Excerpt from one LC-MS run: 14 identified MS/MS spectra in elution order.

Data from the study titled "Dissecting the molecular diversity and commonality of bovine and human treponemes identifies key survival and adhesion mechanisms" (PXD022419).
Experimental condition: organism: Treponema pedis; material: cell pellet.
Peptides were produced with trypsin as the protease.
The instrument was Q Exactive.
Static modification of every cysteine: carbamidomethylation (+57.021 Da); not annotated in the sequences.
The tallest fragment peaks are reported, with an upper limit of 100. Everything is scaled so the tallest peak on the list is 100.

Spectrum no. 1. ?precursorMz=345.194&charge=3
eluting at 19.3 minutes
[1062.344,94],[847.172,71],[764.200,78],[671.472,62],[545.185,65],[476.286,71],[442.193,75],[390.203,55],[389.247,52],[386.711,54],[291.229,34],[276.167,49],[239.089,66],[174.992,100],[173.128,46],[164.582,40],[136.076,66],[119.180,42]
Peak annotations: 276.167 y2 | 389.247 y3 | 476.286 y4 | 164.582 b3-NH3(2+) | 442.193 b4-NH3
Suggested sequence: KSENVSITR, very likely, 90%
Mods: none; Calculated mass: 1032.5564 Da; Matched intensity: 26%; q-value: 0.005; Observed mass: 1032.560 Da

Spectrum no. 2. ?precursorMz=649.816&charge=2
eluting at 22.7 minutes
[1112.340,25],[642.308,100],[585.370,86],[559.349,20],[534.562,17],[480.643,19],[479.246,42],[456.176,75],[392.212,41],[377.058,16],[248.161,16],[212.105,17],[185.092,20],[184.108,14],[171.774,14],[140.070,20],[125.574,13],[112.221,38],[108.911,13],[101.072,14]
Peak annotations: 248.161 y2 | 392.212 y4 | 479.246 y5 | 642.308 y6 | 212.105 b2-H2O | 456.176 b4-NH3 | 101.072 a1
Suggested sequence: QTQDAIYSGSTK, very likely, 90%
Mods: none; Calculated mass: 1297.6150 Da; Matched intensity: 49%; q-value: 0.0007; Observed mass: 1297.617 Da

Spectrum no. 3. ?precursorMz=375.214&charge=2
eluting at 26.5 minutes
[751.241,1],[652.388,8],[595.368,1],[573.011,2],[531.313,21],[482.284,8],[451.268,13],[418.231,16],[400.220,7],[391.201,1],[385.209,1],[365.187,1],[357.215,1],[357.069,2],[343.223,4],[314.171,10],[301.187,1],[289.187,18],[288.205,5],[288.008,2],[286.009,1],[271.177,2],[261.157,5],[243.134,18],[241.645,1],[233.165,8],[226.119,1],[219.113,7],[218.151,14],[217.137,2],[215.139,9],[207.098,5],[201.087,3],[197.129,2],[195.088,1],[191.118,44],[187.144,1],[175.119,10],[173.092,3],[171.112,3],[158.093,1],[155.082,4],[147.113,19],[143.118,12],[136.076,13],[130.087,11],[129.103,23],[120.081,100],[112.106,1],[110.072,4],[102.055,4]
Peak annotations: 147.113 y1 | 218.151 y2 | 289.187 y3 | 418.231 y4 | 531.313 y5 | 219.113 b2 | 129.103 y1-H2O | 130.087 y1-NH3 | 271.177 y3-H2O | 400.220 y4-H2O | 191.118 a2 | 173.092 internal-EA-CO | 201.087 internal-EA | 215.139 internal-IE-CO | 243.134 internal-IE | 314.171 internal-IEA | 385.209 internal-IEAA | 102.055 imm E | 120.081 imm F
Suggested sequence: AFIEAAK, near certain, 98%
Mods: none; Calculated mass: 748.4119 Da; Matched intensity: 72%; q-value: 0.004; Observed mass: 748.413 Da

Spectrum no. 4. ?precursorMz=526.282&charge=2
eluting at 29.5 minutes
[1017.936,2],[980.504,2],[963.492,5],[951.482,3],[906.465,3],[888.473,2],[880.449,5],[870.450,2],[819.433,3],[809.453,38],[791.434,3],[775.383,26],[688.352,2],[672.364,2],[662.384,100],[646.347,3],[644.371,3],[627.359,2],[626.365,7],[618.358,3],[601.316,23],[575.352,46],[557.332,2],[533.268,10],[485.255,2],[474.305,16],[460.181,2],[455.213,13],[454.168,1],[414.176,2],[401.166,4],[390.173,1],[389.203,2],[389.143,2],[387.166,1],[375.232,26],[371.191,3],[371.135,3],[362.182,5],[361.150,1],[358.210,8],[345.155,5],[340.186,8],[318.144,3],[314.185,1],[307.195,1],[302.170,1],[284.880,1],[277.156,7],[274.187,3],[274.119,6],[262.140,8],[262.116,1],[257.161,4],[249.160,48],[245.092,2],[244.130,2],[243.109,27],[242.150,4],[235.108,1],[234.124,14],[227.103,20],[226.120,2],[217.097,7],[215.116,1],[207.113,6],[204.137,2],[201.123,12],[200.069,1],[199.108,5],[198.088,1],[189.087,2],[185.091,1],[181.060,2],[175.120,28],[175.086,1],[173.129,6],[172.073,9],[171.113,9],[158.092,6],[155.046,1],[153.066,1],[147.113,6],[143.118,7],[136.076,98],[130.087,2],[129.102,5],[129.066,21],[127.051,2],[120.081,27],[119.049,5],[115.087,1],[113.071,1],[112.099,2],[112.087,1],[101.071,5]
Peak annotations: 175.120 y1 | 274.187 y2 | 375.232 y3 | 474.305 y4 | 575.352 y5 | 662.384 y6 | 809.453 y7 | 129.066 b2 | 243.109 b3 | 390.173 b4 | 158.092 y1-NH3 | 257.161 y2-NH3 | 358.210 y3-NH3 | 644.371 y6-H2O | 791.434 y7-H2O | 906.465 y8-NH3 | 963.492 y9-NH3 | 460.181 b5-NH3 | 101.071 a2 | 215.116 a3 | 362.182 a4 | 172.073 internal-GN | 173.129 internal-TV-CO | 189.087 internal-ST | 201.123 internal-TV | 207.113 internal-FS-CO | 217.097 internal-FS-H2O | 235.108 internal-FS | 302.170 internal-TVT | 389.203 internal-STVT | 112.087 imm R-NH3 | 120.081 imm F
Suggested sequence: AGNFSTVTVR, near certain, 99%
Mods: none; Calculated mass: 1050.5458 Da; Matched intensity: 50%; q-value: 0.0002; Observed mass: 1050.549 Da
Likely co-fragmented peptide: YISSPELDK, charge 2, m/z 526.27; its peaks: 147.113 y1 | 262.140 y2 | 277.156 b2 | 601.316 y5 | 688.352 y6 | 775.383 y7 | 888.473 y8

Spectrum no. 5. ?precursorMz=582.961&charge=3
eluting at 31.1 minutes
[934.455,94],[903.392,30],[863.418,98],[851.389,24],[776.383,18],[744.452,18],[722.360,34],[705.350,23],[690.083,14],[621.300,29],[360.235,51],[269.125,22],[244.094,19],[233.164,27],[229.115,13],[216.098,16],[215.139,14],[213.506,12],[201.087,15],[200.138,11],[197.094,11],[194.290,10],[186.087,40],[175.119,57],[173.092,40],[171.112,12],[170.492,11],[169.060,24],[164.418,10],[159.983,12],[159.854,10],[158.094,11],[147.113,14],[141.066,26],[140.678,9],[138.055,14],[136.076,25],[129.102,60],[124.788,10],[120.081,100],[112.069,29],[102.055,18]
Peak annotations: 175.119 y1 | 360.235 y3 | 705.350 y6 | 776.383 y7 | 863.418 y8 | 934.455 y9 | 186.087 b2 | 722.360 y14-NH3(2+) | 169.060 b2-NH3 | 269.125 b3-H2O | 158.094 a2 | 171.112 internal-AV | 173.092 internal-TA | 216.098 internal-NT | 229.115 internal-VE | 244.094 internal-EN | 102.055 imm E
Suggested sequence: ANTAVENLASATEDGKR, very likely, 90%
Mods: none; Calculated mass: 1745.8544 Da; Matched intensity: 52%; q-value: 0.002; Observed mass: 1745.861 Da

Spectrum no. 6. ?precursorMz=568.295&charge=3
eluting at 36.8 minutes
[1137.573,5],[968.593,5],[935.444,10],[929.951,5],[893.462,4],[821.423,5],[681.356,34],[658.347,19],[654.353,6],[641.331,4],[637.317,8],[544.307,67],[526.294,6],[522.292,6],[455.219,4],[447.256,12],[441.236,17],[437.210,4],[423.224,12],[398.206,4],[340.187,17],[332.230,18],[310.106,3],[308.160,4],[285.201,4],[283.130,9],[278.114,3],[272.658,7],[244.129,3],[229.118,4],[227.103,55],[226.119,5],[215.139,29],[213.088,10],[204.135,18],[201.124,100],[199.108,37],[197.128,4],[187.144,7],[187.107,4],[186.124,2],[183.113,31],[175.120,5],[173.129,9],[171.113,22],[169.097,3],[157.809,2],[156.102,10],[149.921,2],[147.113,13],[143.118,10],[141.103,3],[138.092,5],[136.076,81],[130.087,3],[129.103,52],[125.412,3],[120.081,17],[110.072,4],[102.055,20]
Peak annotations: 147.113 y1 | 204.135 y2 | 332.230 y3 | 447.256 y4 | 544.307 y5 | 272.658 y5(2+) | 658.347 y6 | 821.423 y7 | 935.444 y8 | 229.118 b2 | 455.219 b4 | 129.103 y1-H2O | 130.087 y1-NH3 | 186.124 y2-H2O | 187.107 y2-NH3 | 526.294 y5-H2O | 641.331 y6-NH3 | 308.160 b3-H2O | 437.210 b4-H2O | 102.055 a1 | 201.124 a2 | 187.144 internal-LT-CO | 197.128 internal-VP | 199.108 internal-PE-CO | 213.088 internal-PD | 215.139 internal-LT | 227.103 internal-PE | 244.129 internal-DK | 278.114 internal-NY | 340.187 internal-PEL | 398.206 internal-PDKG | 441.236 internal-PELT | 136.076 imm Y
Suggested sequence: EVPELTVNYNPDKGK, near certain, 99%
Mods: none; Calculated mass: 1701.8574 Da; Matched intensity: 73%; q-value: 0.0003; Observed mass: 1701.863 Da

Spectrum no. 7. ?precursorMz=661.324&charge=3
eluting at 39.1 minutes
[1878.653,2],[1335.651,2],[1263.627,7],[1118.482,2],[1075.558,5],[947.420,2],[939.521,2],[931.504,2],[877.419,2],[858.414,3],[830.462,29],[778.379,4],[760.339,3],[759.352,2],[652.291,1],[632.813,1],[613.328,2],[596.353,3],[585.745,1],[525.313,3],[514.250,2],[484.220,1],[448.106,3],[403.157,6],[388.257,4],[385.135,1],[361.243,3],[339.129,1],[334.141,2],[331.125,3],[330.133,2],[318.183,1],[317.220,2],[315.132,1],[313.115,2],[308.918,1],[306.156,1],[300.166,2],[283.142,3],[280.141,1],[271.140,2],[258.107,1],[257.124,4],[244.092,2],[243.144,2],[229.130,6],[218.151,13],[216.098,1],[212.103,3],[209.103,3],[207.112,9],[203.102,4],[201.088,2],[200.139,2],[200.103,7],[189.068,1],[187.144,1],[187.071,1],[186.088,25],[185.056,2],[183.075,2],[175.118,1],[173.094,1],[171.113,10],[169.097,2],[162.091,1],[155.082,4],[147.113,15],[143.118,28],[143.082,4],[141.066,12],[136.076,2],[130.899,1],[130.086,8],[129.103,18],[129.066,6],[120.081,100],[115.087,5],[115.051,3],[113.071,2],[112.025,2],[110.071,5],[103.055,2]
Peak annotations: 147.113 y1 | 218.151 y2 | 317.220 y3 | 388.257 y4 | 525.313 y5 | 596.353 y6 | 830.462 y8 | 931.504 y9 | 1075.558 y11 | 1263.627 y13 | 171.113 b2 | 318.183 b3 | 129.103 y1-H2O | 130.086 y1-NH3 | 200.139 y2-H2O | 300.166 b3-H2O | 143.118 a2 | 129.066 internal-AG | 173.094 internal-EA-CO | 183.075 internal-EA-H2O | 189.068 internal-GM | 201.088 internal-EA | 209.103 internal-HA | 216.098 internal-NE-CO | 244.092 internal-NE | 258.107 internal-EAG | 280.141 internal-AHA | 306.156 internal-PHA | 313.115 internal-SNE-H2O | 315.132 internal-NEA | 331.125 internal-SNE | 514.250 internal-PHAHA | 110.071 imm H | 120.081 imm F
Suggested sequence: GLFSNEAGMGSTPHAHAVAK, near certain, 99%
Mods: none; Calculated mass: 1980.9476 Da; Matched intensity: 64%; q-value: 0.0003; Observed mass: 1980.950 Da

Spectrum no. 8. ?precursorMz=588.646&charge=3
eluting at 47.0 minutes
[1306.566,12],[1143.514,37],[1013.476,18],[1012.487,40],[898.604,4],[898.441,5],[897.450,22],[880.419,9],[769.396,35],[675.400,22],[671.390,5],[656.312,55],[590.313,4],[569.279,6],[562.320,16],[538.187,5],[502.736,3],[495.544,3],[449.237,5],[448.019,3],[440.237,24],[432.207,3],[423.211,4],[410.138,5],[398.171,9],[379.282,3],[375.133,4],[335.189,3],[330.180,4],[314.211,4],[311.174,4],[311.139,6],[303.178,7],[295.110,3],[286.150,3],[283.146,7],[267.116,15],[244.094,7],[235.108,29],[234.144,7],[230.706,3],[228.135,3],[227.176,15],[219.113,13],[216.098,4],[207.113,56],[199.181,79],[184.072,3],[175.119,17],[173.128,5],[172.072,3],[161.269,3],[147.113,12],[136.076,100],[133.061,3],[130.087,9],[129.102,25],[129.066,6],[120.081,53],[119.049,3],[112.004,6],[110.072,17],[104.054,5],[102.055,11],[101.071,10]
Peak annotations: 147.113 y1 | 234.144 y2 | 335.189 y3 | 449.237 y4 | 562.320 y5 | 675.400 y6 | 172.072 b2 | 129.102 y1-H2O | 130.087 y1-NH3 | 432.207 y4-NH3 | 102.055 imm E | 120.081 imm F
Suggested sequence: NGDIKFDEAVILNTSK, very likely, 90%
Mods: none; Calculated mass: 1762.9101 Da; Matched intensity: 18%; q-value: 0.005; Observed mass: 1762.916 Da

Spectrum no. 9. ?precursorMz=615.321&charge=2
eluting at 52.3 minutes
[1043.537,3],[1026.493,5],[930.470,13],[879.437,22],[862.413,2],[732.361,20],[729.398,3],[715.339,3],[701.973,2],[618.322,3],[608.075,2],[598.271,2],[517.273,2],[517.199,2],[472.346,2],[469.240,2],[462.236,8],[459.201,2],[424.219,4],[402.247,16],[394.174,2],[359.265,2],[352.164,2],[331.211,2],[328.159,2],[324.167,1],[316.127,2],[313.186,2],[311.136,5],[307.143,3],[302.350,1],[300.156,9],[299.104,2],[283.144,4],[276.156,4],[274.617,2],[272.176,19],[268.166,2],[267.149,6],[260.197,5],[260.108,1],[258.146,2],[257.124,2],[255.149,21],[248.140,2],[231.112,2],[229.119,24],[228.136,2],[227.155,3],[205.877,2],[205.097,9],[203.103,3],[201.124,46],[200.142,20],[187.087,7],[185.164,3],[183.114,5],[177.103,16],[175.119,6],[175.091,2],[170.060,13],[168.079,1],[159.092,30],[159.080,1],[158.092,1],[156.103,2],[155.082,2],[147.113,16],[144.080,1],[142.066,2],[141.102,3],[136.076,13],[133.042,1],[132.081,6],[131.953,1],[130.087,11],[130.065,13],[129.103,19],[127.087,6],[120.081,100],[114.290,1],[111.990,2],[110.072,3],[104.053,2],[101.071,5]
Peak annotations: 147.113 y1 | 276.156 y2 | 462.236 y3 | 729.398 y6 | 930.470 y8 | 129.103 y1-H2O | 130.087 y1-NH3 | 258.146 y2-H2O | 272.176 a2 | 159.092 imm W
Suggested sequence: WLSNGPLWEK, near certain, 99%
Mods: none; Calculated mass: 1228.6241 Da; Matched intensity: 20%; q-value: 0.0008; Observed mass: 1228.627 Da
Likely co-fragmented peptide: GFFFNTDAGVR, charge 2, m/z 615.80; its peaks: 175.119 y1 | 205.097 b2 | 331.211 y3 | 352.164 b3 | 402.247 y4 | 517.273 y5 | 618.322 y6 | 732.361 y7 | 879.437 y8

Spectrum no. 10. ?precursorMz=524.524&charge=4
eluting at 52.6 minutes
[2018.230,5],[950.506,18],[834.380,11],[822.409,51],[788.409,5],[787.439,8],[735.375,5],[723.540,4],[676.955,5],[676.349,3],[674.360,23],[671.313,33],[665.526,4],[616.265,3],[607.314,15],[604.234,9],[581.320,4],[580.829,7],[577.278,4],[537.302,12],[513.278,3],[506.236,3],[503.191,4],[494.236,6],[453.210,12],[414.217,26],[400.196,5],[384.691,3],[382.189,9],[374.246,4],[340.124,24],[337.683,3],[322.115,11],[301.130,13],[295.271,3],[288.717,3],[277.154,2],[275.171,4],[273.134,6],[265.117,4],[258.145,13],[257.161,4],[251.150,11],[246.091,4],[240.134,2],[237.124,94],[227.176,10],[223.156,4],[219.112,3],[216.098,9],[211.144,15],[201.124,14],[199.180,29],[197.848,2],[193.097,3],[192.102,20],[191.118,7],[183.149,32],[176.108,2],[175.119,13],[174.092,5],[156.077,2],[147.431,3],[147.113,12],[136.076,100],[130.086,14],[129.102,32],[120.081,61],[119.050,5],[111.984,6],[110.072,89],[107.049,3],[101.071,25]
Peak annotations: 147.113 y1 | 275.171 y2 | 537.302 y4 | 674.360 y5 | 337.683 y5(2+) | 787.439 y6 | 950.506 y7 | 580.829 y9(2+) | 265.117 b2 | 604.234 b5 | 129.102 y1-H2O | 130.086 y1-NH3 | 257.161 y2-H2O | 258.145 y2-NH3 | 237.124 a2 | 183.149 internal-PI-CO | 191.118 internal-AF-CO | 211.144 internal-PI | 219.112 internal-AF | 223.156 internal-HI-CO | 251.150 internal-HI | 273.134 internal-HY-CO | 277.154 internal-IY | 301.130 internal-HY | 322.115 internal-SDH-H2O | 340.124 internal-SDH | 400.196 internal-HYV | 453.210 internal-SDHI | 503.191 internal-YSDH | 513.278 internal-LHYV | 577.278 internal-YLHY | 101.071 imm Q | 110.072 imm H | 120.081 imm F | 136.076 imm Y
Suggested sequence: TYSDHIAFPIYLHYVQK, near certain, 99%
Mods: none; Calculated mass: 2094.0575 Da; Matched intensity: 67%; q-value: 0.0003; Observed mass: 2094.067 Da
Likely co-fragmented peptide: LLSQLFGDR, charge 2, m/z 524.79; its peaks: 175.119 y1 | 227.176 b2 | 494.236 y4 | 607.314 y5 | 735.375 y6 | 822.409 y7

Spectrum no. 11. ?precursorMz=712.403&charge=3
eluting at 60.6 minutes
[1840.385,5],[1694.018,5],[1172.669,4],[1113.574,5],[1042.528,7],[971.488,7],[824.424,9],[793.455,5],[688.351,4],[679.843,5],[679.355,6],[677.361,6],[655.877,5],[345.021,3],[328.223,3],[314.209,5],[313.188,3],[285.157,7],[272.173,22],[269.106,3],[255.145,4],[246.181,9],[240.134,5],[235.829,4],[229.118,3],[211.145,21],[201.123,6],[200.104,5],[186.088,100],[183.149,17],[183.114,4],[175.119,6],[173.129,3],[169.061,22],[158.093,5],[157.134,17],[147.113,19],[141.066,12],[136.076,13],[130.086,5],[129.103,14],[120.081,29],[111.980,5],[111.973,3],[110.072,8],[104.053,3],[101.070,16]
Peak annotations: 147.113 y1 | 246.181 y2 | 186.088 b2 | 285.157 b3 | 129.103 y1-H2O | 130.086 y1-NH3 | 328.223 y6-NH3(2+) | 169.061 b2-NH3 | 158.093 a2 | 314.209 internal-LIS | 679.355 internal-PLISMH | 104.053 imm M | 110.072 imm H
Suggested sequence: ANVPLISMHTLDNGITVIVK, very likely, 90%
Mods: none; Calculated mass: 2134.1820 Da; Matched intensity: 43%; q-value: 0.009; Observed mass: 2134.187 Da

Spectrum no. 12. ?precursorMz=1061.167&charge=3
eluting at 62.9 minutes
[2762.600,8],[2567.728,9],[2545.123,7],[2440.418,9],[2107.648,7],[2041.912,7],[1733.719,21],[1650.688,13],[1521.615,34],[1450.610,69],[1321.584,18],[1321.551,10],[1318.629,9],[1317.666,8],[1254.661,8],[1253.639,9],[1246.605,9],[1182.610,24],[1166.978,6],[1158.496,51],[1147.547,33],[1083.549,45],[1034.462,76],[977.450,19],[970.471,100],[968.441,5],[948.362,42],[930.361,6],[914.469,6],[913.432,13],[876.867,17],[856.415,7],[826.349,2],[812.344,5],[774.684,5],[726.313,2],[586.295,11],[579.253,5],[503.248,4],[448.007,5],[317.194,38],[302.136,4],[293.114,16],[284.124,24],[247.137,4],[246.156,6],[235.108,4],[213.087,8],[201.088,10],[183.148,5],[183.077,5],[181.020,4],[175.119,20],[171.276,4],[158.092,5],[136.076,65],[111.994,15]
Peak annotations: 175.119 y1 | 246.156 y2 | 317.194 y3 | 579.253 y5 | 977.450 y10 | 1034.462 y11 | 1147.547 y12 | 1246.605 y13 | 1317.666 y14 | 235.108 b2 | 948.362 b9 | 1158.496 b11 | 1321.584 b12 | 1450.610 b13 | 1650.688 b15 | 968.441 b18(2+) | 158.092 y1-NH3 | 586.295 y6-CH4SO | 970.471 y11-CH4SO | 1083.549 y12-CH4SO | 930.361 b9-H2O | 1733.719 b16-H2O | 183.077 internal-EA-H2O | 201.088 internal-EA | 284.124 internal-AET-H2O | 293.114 internal-YE | 302.136 internal-AET | 503.248 internal-PLYE | 136.076 imm Y
Suggested sequence: AYDASHSDTPLYEAETLAVIGGGNVAM(ox)DAAR, near certain, 99%
Mods: oxidation on M27; Calculated mass: 3180.4670 Da; Matched intensity: 75%; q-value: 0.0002; Observed mass: 3180.479 Da

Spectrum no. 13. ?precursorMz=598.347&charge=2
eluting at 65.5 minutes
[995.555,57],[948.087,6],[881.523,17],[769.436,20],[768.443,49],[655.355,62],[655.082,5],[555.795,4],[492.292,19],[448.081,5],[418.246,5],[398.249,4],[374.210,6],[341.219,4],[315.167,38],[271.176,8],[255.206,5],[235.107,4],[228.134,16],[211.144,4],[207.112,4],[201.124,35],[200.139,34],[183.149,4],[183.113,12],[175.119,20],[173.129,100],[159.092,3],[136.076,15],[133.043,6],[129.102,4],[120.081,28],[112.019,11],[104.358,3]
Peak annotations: 175.119 y1 | 492.292 y4 | 655.355 y5 | 768.443 y6 | 881.523 y7 | 995.555 y8 | 201.124 b2 | 315.167 b3 | 271.176 y2-NH3 | 418.246 y3-NH3 | 183.113 b2-H2O | 173.129 a2 | 200.139 internal-IN-CO | 228.134 internal-IN | 341.219 internal-INI | 120.081 imm F | 136.076 imm Y
Suggested sequence: SINILYGFLR, near certain, 99%
Mods: none; Calculated mass: 1194.6761 Da; Matched intensity: 84%; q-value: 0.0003; Observed mass: 1194.679 Da

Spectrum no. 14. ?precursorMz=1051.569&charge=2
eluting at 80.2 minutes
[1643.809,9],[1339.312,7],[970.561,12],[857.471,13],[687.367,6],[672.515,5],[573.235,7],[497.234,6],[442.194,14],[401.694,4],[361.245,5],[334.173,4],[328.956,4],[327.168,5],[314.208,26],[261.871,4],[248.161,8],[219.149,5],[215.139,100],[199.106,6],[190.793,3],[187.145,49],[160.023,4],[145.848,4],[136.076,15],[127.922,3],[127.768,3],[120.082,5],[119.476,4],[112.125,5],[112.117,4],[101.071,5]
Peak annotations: 248.161 y2 | 361.245 y3 | 687.367 y5 | 857.471 y7 | 970.561 y8 | 215.139 b2 | 314.208 b3 | 187.145 a2 | 199.106 internal-PT | 327.168 internal-PTQ | 442.194 internal-PTQD | 573.235 internal-PTQDM | 101.071 imm Q | 120.082 imm F | 136.076 imm Y
Suggested sequence: TIVFPTQDMVLGLYYLTK, very likely, 90%
Mods: none; Calculated mass: 2101.1170 Da; Matched intensity: 78%; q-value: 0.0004; Observed mass: 2101.123 Da